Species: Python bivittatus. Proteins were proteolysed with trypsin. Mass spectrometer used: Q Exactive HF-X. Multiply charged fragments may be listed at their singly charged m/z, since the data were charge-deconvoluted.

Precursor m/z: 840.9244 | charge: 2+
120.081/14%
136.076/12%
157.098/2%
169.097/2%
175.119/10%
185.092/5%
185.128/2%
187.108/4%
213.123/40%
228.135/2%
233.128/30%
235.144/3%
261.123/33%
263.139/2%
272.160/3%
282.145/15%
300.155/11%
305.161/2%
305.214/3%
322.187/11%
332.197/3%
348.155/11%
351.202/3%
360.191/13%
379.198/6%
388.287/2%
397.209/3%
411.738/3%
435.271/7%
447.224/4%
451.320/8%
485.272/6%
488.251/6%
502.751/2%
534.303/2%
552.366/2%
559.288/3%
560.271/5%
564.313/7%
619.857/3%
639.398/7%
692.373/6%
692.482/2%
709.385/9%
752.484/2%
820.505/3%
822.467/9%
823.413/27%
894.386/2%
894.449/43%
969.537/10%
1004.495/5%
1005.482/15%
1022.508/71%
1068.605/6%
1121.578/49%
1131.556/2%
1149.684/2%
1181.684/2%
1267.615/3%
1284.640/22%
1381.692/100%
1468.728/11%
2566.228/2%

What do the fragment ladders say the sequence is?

The precursor ion (m/z 840.9244, charge 2+) has a neutral mass of 1679.834 Da.

y series, read from the C-terminus, starting from water plus a proton (19.018):
y1 175.119: +156.101 = R
y2 322.187: +147.068 = F
y3 435.271: +113.084 = L/I
y4 564.313: +129.042 = E
y5 692.373: +128.060 = Q
y6 823.413: +131.040 = M
y7 894.449: +71.036 = A
y8 1022.508: +128.059 = Q
y9 1121.578: +99.070 = V
y10 1284.640: +163.062 = Y
y11 1381.692: +97.052 = P
y12 1468.728: +87.036 = S
From the last y ion to the whole peptide (MH+): 212.11 = a stretch of undetermined residues

b series read N-terminus first; origin at a proton (1.007):
b 213.123: +212.116 = a stretch of undetermined residues
b 300.155: +87.032 = S
b 397.209: +97.054 = P
b 560.271: +163.062 = Y

Sequence with mass gaps: [gap 212.116]SPYVQAMQELFR. Read L as L or I.

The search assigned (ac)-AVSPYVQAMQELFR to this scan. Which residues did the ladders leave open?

(ac)-AV weighs 212.116, for the gap of 212.116.
Its calculated mass is 1679.834 Da, and the precursor gives 1679.834.

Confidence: secure, 99%
Ion assignments: F immonium = 120.08; Y immonium = 136.08; SP-CO internal = 157.10; VS-H2O internal = 169.10; y1+ = 175.12; SP internal = 185.09; a2+ = 185.13; VS internal = 187.11; b2+ = 213.12; VQ internal = 228.14; PY-CO internal = 233.13; YV-CO internal = 235.14; PY internal = 261.12; YV internal = 263.14; a3+ = 272.16; b3-H2O+ = 282.15; b3+ = 300.16; y2-NH3+ = 305.16; y2+ = 322.19; SPY internal = 348.16; PYV internal = 360.19; b4-H2O+ = 379.20; b4+ = 397.21; y3+ = 435.27; VSPY internal = 447.22; PYVQ internal = 488.25; y8-H2O++ = 502.75; PYVQA internal = 559.29; b5+ = 560.27; y4+ = 564.31; y5+ = 692.37; y6+ = 823.41; y7+ = 894.45; y8-H2O+ = 1004.50; y8-NH3+ = 1005.48; y8+ = 1022.51; y9+ = 1121.58; y10-NH3+ = 1267.62; y10+ = 1284.64; y11+ = 1381.69; y12+ = 1468.73